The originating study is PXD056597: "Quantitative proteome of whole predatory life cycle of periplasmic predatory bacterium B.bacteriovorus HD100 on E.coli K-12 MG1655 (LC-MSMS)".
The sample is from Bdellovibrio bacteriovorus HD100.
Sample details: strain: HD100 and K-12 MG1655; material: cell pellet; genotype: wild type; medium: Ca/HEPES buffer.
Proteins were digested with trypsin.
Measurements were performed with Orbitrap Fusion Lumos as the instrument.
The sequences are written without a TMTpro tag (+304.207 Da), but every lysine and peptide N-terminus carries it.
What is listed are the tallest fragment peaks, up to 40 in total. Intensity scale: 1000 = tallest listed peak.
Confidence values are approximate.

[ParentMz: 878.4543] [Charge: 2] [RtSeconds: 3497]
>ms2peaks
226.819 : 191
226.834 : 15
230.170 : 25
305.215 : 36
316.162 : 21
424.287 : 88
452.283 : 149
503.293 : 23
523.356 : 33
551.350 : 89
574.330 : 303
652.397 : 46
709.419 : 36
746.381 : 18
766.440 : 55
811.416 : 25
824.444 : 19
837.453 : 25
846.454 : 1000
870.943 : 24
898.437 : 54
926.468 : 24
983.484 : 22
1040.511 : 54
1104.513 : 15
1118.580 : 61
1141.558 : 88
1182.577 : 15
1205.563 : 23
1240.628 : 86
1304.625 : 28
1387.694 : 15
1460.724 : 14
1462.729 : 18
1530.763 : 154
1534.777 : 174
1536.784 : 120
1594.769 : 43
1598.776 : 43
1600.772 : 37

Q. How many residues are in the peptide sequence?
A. Residue count: 15.

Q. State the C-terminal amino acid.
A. That is arginine (R).

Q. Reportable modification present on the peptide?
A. Yes. What should be reported: oxidation on M7.

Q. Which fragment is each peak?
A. prec-CH4SO 2+ 846.454 | y6 574.330 | b1 452.283 | b2 551.350 | y13-CH4SO 1141.558 | a1 424.287 | y14-CH4SO 1240.628 | b9-CH4SO 1118.580 | b5 766.440 | y12-CH4SO 1040.511 | b3 652.397 | tag ion 305.215 | b4 709.419 | a2 523.356 | y14 1304.625 | y10-CH4SO 926.468 | y13 1205.563 | y5 503.293 | y11-CH4SO 983.484 | y3-NH3 316.162 | y8 746.381 | y12 1104.513 | b9 1182.577

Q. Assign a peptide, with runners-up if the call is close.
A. FVTGGPM(+15.99)GDAGLTGR
Match probability: 99%

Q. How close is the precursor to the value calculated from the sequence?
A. Expected m/z 878.4546; deviation -0.3 ppm.